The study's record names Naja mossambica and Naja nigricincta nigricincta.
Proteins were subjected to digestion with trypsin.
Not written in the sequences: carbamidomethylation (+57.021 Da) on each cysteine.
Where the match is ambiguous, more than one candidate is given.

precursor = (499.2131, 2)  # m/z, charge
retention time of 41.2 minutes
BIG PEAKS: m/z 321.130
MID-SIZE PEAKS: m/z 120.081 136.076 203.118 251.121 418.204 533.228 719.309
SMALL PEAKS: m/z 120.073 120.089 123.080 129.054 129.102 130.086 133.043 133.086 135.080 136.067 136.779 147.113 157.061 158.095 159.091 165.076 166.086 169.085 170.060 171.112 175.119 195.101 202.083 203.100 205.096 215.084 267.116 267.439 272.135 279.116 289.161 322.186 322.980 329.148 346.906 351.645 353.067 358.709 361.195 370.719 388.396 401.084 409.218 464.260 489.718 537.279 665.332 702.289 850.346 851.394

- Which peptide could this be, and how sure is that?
  FMWDENR, probability 99%

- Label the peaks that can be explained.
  {"120.081": "imm F", "159.091": "imm W", "175.119": "y1", "251.121": "a2", "267.116": "y4++", "272.135": "y2-NH3", "279.116": "b2", "289.161": "y2", "351.645": "y5-NH3++", "418.204": "y3", "533.228": "y4", "702.289": "y5-NH3", "719.309": "y5", "850.346": "y6"}